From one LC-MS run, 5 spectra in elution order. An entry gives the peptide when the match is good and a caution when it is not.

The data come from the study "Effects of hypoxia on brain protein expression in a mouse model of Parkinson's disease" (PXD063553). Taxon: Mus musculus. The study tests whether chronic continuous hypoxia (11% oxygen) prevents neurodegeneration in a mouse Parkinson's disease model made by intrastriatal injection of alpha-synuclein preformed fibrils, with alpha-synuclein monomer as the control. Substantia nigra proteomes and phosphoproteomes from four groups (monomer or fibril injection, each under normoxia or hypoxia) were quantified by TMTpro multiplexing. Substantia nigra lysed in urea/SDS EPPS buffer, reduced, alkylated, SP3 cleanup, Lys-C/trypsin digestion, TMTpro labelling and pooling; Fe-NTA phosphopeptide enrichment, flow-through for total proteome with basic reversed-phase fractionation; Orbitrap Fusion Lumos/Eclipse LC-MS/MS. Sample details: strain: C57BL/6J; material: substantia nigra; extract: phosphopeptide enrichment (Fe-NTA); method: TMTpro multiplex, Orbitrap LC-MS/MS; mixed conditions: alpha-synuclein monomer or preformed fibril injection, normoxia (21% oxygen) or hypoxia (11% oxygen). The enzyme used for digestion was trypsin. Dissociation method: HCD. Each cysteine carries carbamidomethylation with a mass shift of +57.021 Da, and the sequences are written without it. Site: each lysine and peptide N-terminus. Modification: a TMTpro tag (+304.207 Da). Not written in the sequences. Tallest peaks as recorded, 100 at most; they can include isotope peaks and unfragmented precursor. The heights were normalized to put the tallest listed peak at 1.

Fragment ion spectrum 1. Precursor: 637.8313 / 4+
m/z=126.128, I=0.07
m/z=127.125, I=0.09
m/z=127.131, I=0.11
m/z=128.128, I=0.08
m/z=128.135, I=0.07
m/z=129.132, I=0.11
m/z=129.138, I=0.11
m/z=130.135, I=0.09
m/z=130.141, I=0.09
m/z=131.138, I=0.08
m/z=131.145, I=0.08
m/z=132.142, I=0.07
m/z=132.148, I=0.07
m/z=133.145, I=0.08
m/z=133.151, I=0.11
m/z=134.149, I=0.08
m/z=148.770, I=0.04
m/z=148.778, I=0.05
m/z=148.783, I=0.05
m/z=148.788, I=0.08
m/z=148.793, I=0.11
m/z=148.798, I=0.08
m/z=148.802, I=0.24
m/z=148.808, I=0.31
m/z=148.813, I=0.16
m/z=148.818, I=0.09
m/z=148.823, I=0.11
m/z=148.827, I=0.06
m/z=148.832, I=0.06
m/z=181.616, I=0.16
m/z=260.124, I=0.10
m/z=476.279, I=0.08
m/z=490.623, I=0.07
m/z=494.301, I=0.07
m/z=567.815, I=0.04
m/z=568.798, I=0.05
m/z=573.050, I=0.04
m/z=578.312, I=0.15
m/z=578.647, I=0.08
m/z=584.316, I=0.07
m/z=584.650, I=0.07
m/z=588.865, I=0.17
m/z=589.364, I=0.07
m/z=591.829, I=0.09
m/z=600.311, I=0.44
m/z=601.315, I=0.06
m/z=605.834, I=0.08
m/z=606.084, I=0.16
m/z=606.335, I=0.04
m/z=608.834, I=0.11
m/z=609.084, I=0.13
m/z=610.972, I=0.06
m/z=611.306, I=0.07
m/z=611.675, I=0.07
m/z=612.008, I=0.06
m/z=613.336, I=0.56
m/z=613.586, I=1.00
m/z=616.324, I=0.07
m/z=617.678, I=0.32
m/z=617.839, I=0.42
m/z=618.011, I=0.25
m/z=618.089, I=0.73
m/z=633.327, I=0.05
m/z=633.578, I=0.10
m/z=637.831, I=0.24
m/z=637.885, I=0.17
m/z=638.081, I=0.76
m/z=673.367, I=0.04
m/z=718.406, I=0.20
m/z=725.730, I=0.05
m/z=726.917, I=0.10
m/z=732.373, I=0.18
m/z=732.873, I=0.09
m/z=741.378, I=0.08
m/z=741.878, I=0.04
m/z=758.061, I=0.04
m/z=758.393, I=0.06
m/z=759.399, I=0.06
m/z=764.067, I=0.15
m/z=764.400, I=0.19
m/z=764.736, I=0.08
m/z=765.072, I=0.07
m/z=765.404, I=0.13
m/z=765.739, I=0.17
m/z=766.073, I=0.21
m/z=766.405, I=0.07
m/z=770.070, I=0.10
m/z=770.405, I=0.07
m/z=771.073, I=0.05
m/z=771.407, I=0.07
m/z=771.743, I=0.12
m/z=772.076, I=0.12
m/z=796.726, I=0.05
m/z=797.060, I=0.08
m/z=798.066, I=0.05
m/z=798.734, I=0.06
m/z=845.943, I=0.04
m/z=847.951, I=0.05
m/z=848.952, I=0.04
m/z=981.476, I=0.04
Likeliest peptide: GNLELRPGATRPGASS[+79.9663]PSRPGS
ID confidence: likely
Lower-ranked matches: GNLELRPGATRPGAS[+79.9663]SPSRPGS (unlikely); GNLELRPGAT[+79.9663]RPGASSPSRPGS (unlikely)
Precursor neutral mass: 2547.296 Da
Peaks accounted for, assuming the first: [(126.128, "reporter"), (127.125, "reporter"), (127.131, "reporter"), (128.128, "reporter"), (128.135, "reporter"), (129.132, "reporter"), (129.138, "reporter"), (130.135, "reporter"), (130.141, "reporter"), (131.138, "reporter"), (131.145, "reporter"), (132.142, "reporter"), (132.148, "reporter"), (133.145, "reporter"), (133.151, "reporter"), (134.149, "reporter"), (260.124, "y_3"), (476.279, "b_2"), (490.623, "b_11³⁺"), (494.301, "b_6²⁺"), (600.311, "y_6"), (601.315, "y_6 M+1"), (610.972, "y_18³⁺"), (611.306, "y_18³⁺ M+1"), (613.336, "prec-H3PO4⁴⁺"), (613.586, "prec-H3PO4⁴⁺ M+1"), (633.327, "prec-H2O⁴⁺"), (633.578, "prec-NH3⁴⁺"), (637.831, "prec⁴⁺"), (718.406, "b_4"), (726.917, "b_11-NH3²⁺"), (732.373, "y_16-H3PO4²⁺"), (732.873, "y_16-H3PO4²⁺ M+1"), (981.476, "y_11-H3PO4")]

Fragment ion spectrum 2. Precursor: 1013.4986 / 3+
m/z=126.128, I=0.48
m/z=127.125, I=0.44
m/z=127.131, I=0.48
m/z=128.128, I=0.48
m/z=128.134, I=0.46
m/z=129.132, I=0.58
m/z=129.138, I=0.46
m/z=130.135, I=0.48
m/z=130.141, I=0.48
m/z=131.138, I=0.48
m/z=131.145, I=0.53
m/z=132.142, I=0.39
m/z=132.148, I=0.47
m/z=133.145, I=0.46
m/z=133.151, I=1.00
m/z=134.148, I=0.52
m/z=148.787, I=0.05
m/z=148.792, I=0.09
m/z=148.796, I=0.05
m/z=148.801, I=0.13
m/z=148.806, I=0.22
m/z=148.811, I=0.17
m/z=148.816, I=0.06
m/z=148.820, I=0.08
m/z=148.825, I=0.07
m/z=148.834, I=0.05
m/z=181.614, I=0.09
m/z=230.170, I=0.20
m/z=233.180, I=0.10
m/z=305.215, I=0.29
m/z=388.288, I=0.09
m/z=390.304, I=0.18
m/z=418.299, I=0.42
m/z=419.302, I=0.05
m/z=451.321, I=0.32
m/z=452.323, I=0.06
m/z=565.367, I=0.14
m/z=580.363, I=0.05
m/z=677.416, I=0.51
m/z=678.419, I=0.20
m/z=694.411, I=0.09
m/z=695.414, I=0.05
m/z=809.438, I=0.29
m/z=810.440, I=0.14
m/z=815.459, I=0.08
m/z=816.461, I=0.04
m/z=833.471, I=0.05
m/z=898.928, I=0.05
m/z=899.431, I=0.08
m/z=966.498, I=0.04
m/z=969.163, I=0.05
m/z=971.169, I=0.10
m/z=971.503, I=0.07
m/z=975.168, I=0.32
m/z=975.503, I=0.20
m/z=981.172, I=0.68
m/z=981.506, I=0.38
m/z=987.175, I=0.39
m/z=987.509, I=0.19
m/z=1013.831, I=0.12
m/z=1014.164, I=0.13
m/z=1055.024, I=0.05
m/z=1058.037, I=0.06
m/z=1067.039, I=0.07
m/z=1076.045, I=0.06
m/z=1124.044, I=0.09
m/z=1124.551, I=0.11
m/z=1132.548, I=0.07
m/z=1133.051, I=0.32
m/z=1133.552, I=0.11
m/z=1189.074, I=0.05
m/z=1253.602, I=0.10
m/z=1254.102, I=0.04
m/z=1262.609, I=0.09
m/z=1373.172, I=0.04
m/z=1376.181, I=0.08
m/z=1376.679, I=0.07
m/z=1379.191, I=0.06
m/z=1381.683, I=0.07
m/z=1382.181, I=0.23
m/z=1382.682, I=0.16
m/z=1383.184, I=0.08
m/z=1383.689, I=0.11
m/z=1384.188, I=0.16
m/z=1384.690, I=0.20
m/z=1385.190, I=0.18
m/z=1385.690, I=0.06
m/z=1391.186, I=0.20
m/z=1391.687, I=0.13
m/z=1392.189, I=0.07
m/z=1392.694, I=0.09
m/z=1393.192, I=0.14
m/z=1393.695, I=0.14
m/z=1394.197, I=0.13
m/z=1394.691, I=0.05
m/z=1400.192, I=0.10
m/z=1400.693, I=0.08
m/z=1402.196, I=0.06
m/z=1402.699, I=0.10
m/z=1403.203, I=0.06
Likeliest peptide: LFEDSGGNSGGSGGGGRPTLS[+79.9663]SPEK
ID confidence: possible
Lower-ranked matches: LFEDSGGNSGGSGGGGRPT[+79.9663]LSSPEK (possible); LFEDSGGNSGGSGGGGRPTLSS[+79.9663]PEK (unlikely); LFEDSGGNSGGS[+79.9663]GGGGRPTLSSPEK (unlikely)
Precursor neutral mass: 3037.474 Da
Peaks accounted for, assuming the first: [(126.128, "reporter"), (127.125, "reporter"), (127.131, "reporter"), (128.128, "reporter"), (128.134, "reporter"), (129.132, "reporter"), (129.138, "reporter"), (130.135, "reporter"), (130.141, "reporter"), (131.138, "reporter"), (131.145, "reporter"), (132.142, "reporter"), (132.148, "reporter"), (133.145, "reporter"), (133.151, "reporter"), (134.148, "reporter"), (305.215, "tag ion"), (390.304, "a_1"), (418.299, "b_1"), (419.302, "b_1 M+1"), (451.321, "y_1"), (452.323, "y_1 M+1"), (565.367, "b_2"), (580.363, "y_2"), (677.416, "y_3"), (678.419, "y_3 M+1"), (694.411, "b_3"), (695.414, "b_3 M+1"), (809.438, "b_4"), (810.440, "b_4 M+1"), (833.471, "y_5-H3PO4"), (898.928, "b_17²⁺"), (899.431, "b_17²⁺ M+1"), (1124.044, "y_22-H3PO4²⁺"), (1124.551, "y_22-H3PO4²⁺ M+1"), (1132.548, "b_22-H3PO4²⁺")]

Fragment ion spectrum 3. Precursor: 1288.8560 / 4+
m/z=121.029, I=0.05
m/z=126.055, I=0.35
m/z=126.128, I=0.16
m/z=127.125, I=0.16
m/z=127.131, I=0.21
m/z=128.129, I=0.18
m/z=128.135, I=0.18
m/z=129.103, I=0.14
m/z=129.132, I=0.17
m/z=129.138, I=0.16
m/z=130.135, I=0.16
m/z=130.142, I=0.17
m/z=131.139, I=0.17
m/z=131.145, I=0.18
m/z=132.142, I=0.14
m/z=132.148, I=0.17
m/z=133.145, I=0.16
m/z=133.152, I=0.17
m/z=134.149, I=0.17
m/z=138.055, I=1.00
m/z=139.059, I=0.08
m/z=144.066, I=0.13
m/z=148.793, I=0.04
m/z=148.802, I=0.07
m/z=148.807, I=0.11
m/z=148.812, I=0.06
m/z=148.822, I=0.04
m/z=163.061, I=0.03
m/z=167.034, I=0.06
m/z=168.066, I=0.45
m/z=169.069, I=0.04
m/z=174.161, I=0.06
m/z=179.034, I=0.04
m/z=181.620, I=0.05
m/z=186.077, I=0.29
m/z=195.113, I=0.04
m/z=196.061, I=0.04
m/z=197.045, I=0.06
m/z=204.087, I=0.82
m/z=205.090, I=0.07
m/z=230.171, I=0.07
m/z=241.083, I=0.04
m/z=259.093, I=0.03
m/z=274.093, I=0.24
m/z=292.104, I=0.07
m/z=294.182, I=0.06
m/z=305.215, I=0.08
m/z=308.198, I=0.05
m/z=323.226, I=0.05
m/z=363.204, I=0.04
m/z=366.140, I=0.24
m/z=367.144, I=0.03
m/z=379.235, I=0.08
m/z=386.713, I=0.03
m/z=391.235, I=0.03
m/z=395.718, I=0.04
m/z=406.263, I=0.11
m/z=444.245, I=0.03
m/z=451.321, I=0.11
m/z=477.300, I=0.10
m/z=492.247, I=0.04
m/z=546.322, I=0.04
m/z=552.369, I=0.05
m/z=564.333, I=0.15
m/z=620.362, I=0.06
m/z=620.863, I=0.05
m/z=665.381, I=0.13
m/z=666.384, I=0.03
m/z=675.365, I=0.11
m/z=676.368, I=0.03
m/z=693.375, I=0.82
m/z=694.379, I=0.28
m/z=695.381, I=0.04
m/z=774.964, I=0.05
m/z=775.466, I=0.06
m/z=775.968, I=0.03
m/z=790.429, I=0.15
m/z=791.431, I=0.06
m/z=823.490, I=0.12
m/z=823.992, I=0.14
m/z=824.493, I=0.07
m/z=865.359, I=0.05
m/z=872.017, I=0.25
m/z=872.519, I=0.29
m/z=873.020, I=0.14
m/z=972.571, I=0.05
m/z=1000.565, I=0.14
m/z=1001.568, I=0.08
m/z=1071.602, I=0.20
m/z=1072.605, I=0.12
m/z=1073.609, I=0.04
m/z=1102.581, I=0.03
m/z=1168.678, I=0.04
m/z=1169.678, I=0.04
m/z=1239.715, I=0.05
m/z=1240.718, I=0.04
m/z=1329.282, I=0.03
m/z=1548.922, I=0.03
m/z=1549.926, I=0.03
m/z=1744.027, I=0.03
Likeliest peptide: TASEPPLAPPVS[+79.9663]EEEDEEEEEEEDDNEPPPVIAPRPEHTK
ID confidence: probable
Modifications: phosphorylation on S12
Cleavages seen: 14 of 39
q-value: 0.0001
Precursor neutral mass: 5151.395 Da
Order not fixed by the main ion series: P6-L7, P9-E27, P30-I32, P34-H38
Peaks accounted for: [(126.128, "reporter"), (127.125, "reporter"), (127.131, "reporter"), (128.129, "reporter"), (128.135, "reporter"), (129.132, "reporter"), (129.138, "reporter"), (130.135, "reporter"), (130.142, "reporter"), (131.139, "reporter"), (131.145, "reporter"), (132.142, "reporter"), (132.148, "reporter"), (133.145, "reporter"), (133.152, "reporter"), (134.149, "reporter"), (294.182, "internal PPV"), (305.215, "tag ion"), (308.198, "internal PPL"), (379.235, "internal PPLA"), (391.235, "internal PPPV"), (406.263, "b_1"), (451.321, "y_1"), (477.300, "b_2"), (546.322, "b_3-H2O"), (552.369, "y_2"), (564.333, "b_3"), (620.362, "y_8²⁺"), (620.863, "y_8²⁺ M+1"), (665.381, "a_4"), (666.384, "a_4 M+1"), (675.365, "b_4-H2O"), (676.368, "b_4-H2O M+1"), (693.375, "b_4"), (694.379, "b_4 M+1"), (695.381, "b_4 M+2"), (774.964, "y_11²⁺"), (775.466, "y_11²⁺ M+1"), (775.968, "y_11²⁺ M+2"), (790.429, "b_5"), (791.431, "b_5 M+1"), (823.490, "y_12²⁺"), (823.992, "y_12²⁺ M+1"), (824.493, "y_12²⁺ M+2"), (872.017, "y_13²⁺"), (872.519, "y_13²⁺ M+1"), (873.020, "y_13²⁺ M+2"), (972.571, "a_7"), (1000.565, "b_7"), (1001.568, "b_7 M+1"), (1071.602, "b_8"), (1072.605, "b_8 M+1"), (1073.609, "b_8 M+2"), (1168.678, "y_7"), (1169.678, "y_7 M+1"), (1239.715, "y_8"), (1240.718, "y_8 M+1"), (1548.922, "y_11"), (1549.926, "y_11 M+1")]

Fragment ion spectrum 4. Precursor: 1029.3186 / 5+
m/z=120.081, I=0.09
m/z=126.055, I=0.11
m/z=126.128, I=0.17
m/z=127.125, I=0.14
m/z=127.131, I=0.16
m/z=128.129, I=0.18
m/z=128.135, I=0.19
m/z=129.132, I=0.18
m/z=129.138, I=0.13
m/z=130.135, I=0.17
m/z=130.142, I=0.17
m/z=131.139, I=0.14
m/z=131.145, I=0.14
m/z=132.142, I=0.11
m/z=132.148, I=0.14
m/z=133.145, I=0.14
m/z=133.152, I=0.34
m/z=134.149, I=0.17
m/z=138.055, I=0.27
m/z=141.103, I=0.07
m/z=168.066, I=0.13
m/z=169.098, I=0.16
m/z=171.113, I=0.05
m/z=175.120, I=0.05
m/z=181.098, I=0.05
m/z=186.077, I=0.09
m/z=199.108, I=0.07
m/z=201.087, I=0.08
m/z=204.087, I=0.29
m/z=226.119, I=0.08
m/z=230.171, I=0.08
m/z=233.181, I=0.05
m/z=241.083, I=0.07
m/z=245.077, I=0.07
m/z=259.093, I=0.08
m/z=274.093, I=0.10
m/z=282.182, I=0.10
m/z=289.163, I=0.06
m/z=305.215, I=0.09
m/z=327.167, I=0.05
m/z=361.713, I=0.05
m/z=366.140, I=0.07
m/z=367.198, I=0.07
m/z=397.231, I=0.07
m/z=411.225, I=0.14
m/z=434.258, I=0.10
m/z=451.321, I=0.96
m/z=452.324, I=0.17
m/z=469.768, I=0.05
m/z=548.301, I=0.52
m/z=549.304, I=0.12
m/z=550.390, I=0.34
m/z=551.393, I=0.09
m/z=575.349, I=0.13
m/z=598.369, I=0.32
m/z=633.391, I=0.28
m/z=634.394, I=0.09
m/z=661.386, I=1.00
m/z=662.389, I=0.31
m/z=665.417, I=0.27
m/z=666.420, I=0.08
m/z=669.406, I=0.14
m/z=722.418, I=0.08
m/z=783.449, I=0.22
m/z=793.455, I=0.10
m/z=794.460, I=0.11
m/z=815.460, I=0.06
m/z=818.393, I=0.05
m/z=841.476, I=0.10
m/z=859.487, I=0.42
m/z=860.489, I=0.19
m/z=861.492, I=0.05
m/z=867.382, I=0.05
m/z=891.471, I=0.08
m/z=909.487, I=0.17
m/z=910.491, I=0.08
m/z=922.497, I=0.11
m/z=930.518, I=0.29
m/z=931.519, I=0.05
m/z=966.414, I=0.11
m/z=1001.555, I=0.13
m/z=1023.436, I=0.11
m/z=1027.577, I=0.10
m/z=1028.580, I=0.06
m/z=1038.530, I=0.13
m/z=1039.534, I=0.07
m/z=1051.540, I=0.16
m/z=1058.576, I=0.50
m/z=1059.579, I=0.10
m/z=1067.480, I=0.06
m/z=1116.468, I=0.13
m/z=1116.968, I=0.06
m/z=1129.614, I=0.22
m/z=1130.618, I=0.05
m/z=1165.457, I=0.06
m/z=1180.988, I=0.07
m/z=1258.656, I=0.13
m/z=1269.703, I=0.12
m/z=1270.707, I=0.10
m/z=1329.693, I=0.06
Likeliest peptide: ENIPTPALEPQTTVIHNPDGNKES[+79.9663]TESSNTTIEDEDVK
ID confidence: unlikely
Lower-ranked matches: ENIPTPALEPQTTVIHNPDGNKESTES[+79.9663]SNTTIEDEDVK (unlikely); ENIPTPALEPQTTVIHNPDGNKESTESS[+79.9663]NTTIEDEDVK (unlikely); ENIPTPALEPQTT[+79.9663]VIHNPDGNKESTESSNTTIEDEDVK (unlikely)
Precursor neutral mass: 5141.557 Da
Peaks accounted for, assuming the first: [(126.128, "reporter"), (127.125, "reporter"), (127.131, "reporter"), (128.129, "reporter"), (128.135, "reporter"), (129.132, "reporter"), (129.138, "reporter"), (130.135, "reporter"), (130.142, "reporter"), (131.139, "reporter"), (131.145, "reporter"), (132.142, "reporter"), (132.148, "reporter"), (133.145, "reporter"), (133.152, "reporter"), (134.149, "reporter"), (141.103, "internal PA-CO"), (169.098, "internal PA"), (171.113, "internal PT-CO"), (181.098, "internal PT-H2O"), (199.108, "internal PT"), (226.119, "internal PQ"), (245.077, "internal ED"), (282.182, "internal PAL"), (305.215, "tag ion"), (327.167, "internal PQT"), (367.198, "internal PTPA"), (411.225, "internal PALE"), (434.258, "b_1"), (451.321, "y_1"), (452.324, "y_1 M+1"), (548.301, "b_2"), (549.304, "b_2 M+1"), (550.390, "y_2"), (551.393, "y_2 M+1"), (633.391, "a_3"), (634.394, "a_3 M+1"), (661.386, "b_3"), (662.389, "b_3 M+1"), (665.417, "y_3"), (666.420, "y_3 M+1"), (794.460, "y_4"), (841.476, "b_5-H2O"), (859.487, "b_5"), (860.489, "b_5 M+1"), (861.492, "b_5 M+2"), (891.471, "y_5-H2O"), (909.487, "y_5"), (910.491, "y_5 M+1"), (1027.577, "b_7"), (1028.580, "b_7 M+1"), (1038.530, "y_6"), (1039.534, "y_6 M+1"), (1269.703, "b_9"), (1270.707, "b_9 M+1")]

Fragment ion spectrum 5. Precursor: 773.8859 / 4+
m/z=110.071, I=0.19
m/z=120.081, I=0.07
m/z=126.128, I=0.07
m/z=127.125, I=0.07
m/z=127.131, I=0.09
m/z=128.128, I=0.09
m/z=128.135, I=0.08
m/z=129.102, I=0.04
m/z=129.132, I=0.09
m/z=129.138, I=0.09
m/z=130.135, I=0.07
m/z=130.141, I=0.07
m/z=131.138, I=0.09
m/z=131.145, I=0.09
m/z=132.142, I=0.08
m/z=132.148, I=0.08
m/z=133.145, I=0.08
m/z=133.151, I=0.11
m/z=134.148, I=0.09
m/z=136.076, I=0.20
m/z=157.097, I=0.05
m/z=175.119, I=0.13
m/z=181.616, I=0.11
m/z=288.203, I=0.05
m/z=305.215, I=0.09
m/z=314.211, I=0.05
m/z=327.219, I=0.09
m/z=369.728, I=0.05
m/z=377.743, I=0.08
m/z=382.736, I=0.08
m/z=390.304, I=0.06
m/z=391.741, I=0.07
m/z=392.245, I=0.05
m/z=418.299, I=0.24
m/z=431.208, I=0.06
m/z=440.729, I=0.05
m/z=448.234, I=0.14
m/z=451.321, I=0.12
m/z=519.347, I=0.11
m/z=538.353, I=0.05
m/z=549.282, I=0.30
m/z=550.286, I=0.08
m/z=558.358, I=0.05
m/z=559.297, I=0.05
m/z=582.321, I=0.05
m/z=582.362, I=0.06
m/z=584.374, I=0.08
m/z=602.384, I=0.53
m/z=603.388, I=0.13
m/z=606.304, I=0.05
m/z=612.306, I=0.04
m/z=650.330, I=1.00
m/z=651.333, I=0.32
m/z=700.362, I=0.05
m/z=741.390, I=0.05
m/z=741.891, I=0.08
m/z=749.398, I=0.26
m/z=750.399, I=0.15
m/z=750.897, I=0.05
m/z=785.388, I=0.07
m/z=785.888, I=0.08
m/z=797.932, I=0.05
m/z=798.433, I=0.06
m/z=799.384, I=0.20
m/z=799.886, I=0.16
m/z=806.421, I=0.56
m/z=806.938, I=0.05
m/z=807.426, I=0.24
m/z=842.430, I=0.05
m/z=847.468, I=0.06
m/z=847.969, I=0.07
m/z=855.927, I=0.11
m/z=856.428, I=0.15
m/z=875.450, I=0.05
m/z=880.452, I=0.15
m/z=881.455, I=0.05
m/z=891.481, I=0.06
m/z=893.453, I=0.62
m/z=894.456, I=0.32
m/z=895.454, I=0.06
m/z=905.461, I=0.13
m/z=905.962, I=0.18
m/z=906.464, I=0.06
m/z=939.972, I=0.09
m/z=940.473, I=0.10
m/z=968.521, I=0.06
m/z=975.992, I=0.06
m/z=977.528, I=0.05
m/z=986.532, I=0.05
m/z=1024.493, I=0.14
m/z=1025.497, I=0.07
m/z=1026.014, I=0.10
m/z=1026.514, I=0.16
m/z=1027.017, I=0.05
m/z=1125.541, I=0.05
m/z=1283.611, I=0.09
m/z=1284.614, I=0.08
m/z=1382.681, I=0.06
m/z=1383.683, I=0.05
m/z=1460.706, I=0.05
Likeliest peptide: LTT[+79.9663]PTYGDLNHLVSATMSGVTTCLR
ID confidence: confident
Modifications: phosphorylation on T3
Cleavages seen: 17 of 24
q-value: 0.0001
Precursor neutral mass: 3091.514 Da
Order not fixed by the main ion series: P4-N10, S14-A15
Peaks accounted for: [(110.071, "H immonium"), (126.128, "reporter"), (127.125, "reporter"), (127.131, "reporter"), (128.128, "reporter"), (128.135, "reporter"), (129.102, "internal GV-CO"), (129.132, "reporter"), (129.138, "reporter"), (130.135, "reporter"), (130.141, "reporter"), (131.138, "reporter"), (131.145, "reporter"), (132.142, "reporter"), (132.148, "reporter"), (133.145, "reporter"), (133.151, "reporter"), (134.148, "reporter"), (136.076, "Y immonium"), (157.097, "internal GV"), (175.119, "y_1"), (288.203, "y_2"), (305.215, "tag ion"), (390.304, "a_1"), (418.299, "b_1"), (431.208, "y_3-NH3"), (448.234, "y_3"), (519.347, "b_2"), (549.282, "y_4"), (550.286, "y_4 M+1"), (602.384, "b_3-H3PO4"), (603.388, "b_3-H3PO4 M+1"), (650.330, "y_5"), (651.333, "y_5 M+1"), (700.362, "b_3"), (749.398, "y_6"), (750.399, "y_6 M+1"), (799.384, "b_11²⁺"), (799.886, "b_11²⁺ M+1"), (806.421, "y_7"), (806.938, "b_12-H3PO4²⁺"), (807.426, "y_7 M+1"), (855.927, "b_12²⁺"), (856.428, "b_12²⁺ M+1"), (875.450, "y_8-H2O"), (880.452, "b_5-H2O"), (881.455, "b_5-H2O M+1"), (893.453, "y_8"), (894.456, "y_8 M+1"), (895.454, "y_8 M+2"), (905.461, "b_13²⁺"), (905.962, "b_13²⁺ M+1"), (906.464, "b_13²⁺ M+2"), (939.972, "b_14-H2O²⁺"), (940.473, "b_14-H2O²⁺ M+1"), (1024.493, "y_9"), (1025.497, "y_9 M+1"), (1026.014, "b_16-H2O²⁺"), (1026.514, "b_16-NH3²⁺"), (1027.017, "b_16-NH3²⁺ M+1"), (1125.541, "y_10"), (1283.611, "y_12"), (1284.614, "y_12 M+1"), (1382.681, "y_13"), (1383.683, "y_13 M+1"), (1460.706, "b_10")]